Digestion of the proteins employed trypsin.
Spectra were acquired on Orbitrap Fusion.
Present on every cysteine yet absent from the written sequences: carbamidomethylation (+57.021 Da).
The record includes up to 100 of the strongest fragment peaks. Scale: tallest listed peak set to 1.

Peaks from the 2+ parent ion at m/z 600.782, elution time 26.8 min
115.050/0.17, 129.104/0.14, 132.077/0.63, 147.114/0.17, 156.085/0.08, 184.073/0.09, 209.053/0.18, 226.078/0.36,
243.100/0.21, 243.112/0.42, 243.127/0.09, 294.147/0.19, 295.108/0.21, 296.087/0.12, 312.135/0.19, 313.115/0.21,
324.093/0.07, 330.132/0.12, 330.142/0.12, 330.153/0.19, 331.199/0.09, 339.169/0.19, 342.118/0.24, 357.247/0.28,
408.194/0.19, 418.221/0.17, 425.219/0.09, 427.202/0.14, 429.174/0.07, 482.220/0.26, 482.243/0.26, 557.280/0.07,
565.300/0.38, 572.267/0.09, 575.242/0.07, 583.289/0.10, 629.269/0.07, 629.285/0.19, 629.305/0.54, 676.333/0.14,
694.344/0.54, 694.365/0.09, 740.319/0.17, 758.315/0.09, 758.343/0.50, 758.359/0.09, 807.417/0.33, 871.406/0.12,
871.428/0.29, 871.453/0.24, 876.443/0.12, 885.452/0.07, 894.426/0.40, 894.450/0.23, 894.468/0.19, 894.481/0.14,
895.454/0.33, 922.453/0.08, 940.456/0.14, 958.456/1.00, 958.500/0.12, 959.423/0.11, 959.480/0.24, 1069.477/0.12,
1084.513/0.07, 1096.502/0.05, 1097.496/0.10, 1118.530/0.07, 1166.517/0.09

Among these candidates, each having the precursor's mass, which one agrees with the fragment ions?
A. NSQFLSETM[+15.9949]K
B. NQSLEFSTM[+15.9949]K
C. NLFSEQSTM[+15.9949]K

It's B: NQSLEFSTM[+15.9949]K.

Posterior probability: 0.99
Fragment annotation: 129.104 (y1-H2O) | 147.114 (y1) | 226.078 (b2-NH3) | 243.112 (b2) | 294.147 (y2) | 312.135 (b3-H2O) | 313.115 (b3-NH3) | 330.142 (b3) | 331.199 (y3-CH4SO) | 425.219 (b4-H2O) | 427.202 (y7-H2O²⁺) | 482.220 (y4) | 565.300 (y5-CH4SO) | 572.267 (b5) | 629.305 (y5) | 694.344 (y6-CH4SO) | 740.319 (y6-H2O) | 758.343 (y6) | 871.428 (y7) | 940.456 (y8-H2O) | 958.456 (y8) | 1069.477 (y9-NH3)